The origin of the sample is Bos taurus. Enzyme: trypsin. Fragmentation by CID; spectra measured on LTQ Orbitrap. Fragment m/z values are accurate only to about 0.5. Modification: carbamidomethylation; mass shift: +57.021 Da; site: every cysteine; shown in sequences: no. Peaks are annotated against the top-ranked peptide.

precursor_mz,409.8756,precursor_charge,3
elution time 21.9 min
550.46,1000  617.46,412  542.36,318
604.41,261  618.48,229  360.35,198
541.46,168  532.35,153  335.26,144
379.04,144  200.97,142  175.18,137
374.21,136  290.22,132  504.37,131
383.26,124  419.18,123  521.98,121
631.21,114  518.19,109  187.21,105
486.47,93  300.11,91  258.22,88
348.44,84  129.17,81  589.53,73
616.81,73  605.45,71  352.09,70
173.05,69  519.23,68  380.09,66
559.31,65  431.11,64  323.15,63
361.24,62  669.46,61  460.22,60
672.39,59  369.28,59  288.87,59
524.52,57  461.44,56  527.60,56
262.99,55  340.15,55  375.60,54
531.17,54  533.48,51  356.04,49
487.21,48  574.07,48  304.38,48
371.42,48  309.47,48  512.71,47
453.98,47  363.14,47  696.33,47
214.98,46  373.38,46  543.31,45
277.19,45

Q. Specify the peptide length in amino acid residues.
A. The peptide has 11 residues.

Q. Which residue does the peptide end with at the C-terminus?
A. Arginine [R].

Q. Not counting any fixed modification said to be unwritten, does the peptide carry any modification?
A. None.

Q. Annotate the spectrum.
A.
| m/z | ion |
|---|---|
| 129.17 | b3++ |
| 175.18 | y1 |
| 290.22 | y2 |
| 335.26 | y5++ |
| 348.44 | y9+++ or b7++ |
| 419.18 | y3 |
| 486.47 | y8++ |
| 521.98 | y9++ |
| 532.35 | y4 |
| 533.48 | y4 13C |
| 541.46 | y10-H2O++ or b6-H2O |
| 550.46 | y10++ |
| 559.31 | b6 |
| 669.46 | y5 |
| 696.33 | b7 |

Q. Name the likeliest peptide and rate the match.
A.
  KGASSQHLEDR (0.99)